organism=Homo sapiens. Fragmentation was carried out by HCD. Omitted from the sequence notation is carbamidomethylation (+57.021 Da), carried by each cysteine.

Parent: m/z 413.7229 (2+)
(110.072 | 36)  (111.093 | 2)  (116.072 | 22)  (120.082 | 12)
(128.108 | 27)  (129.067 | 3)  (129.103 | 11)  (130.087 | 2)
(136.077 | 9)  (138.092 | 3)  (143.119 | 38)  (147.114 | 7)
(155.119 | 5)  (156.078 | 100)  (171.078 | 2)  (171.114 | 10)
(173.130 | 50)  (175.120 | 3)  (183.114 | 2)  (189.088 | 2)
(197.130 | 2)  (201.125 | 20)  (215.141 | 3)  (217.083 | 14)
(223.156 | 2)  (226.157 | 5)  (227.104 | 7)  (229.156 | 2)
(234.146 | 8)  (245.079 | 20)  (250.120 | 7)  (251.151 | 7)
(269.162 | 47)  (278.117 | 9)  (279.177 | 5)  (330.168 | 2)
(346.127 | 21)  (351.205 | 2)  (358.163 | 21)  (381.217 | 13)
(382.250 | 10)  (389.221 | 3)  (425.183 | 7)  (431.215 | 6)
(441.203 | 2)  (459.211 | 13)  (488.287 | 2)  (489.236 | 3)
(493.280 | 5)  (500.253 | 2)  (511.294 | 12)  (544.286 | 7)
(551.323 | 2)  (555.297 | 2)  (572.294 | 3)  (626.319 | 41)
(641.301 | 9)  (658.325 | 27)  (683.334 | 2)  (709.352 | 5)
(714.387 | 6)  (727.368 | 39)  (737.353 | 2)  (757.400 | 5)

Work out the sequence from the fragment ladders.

With a charge of 2+, the precursor at m/z 413.7229 amounts to 825.431 Da as a neutral molecule.

y series, reading in from the C-terminus, initial value water plus a proton (19.018):
y1 156.078: +137.060 = H
y2 269.162: +113.084 = L/I
y3 382.250: +113.088 = L/I
y4 511.294: +129.044 = E
y5 626.319: +115.025 = D
y6 727.368: +101.049 = T
Step from the final y ion to the whole peptide (MH+): 99.07 = V

The match is VTDEILH (calculated mass 825.423 Da). Caveat: nothing in these steps tells L from I.

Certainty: 99%
Assigned peaks:
- 110.07: immonium H
- 156.08: y_1
- 173.13: a_2
- 183.11: b_2-H2O
- 189.09: int(TD-CO)
- 201.13: b_2
- 217.08: int(TD)
- 245.08: int(DE)
- 251.15: y_2-H2O
- 269.16: y_2
- 346.13: int(TDE)
- 358.16: int(DEI)
- 382.25: y_3
- 459.21: int(TDEI)
- 493.28: y_4-H2O
- 511.29: y_4
- 626.32: y_5
- 709.35: y_6-H2O
- 727.37: y_6